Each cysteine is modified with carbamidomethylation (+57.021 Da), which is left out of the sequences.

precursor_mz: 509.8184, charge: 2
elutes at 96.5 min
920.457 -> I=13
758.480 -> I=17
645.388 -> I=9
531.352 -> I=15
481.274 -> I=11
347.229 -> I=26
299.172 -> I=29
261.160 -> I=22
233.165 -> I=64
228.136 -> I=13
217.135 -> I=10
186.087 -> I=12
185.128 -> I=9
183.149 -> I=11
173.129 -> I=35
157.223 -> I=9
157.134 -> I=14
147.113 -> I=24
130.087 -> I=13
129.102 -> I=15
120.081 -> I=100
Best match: IFINAISLK
Confidence: very strong
Also possible: nothing close
Mods: none; Elemental formula: C49H83N11O12; Theoretical neutral mass: 1017.6223 Da; Bond coverage: 5 of 8; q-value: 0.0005; Protein match: Glycosyl transferase (PMI3159, B4F0X1); Organism: Proteus mirabilis; Neutral mass: 1017.622 Da; Residues whose order the peaks leave open: I1-F2, A5-I6, S7-L8
Identified fragments: 147.11: y1 +K; 347.23: y3 +SL; 531.35: y5 +AI; 645.39: y6 +N; 758.48: y7 +I; 261.16: b2 +IF; 129.10: y1-H2O; 130.09: y1-NH3; 233.17: a2; 157.13: int(AI-CO); 185.13: int(AI); 186.09: int(NA); 228.14: int(IN); 299.17: int(INA); 120.08: F immonium

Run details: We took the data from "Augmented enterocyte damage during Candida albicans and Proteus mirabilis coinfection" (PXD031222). The study covers Candida albicans and Proteus mirabilis HI4320. Sample conditions: strain: HI4320; medium: KBM cell culture medium; treatment: none (unconditioned medium); time: 5 h. Digest: trypsin. What were the spectra measured on? Q Exactive HF.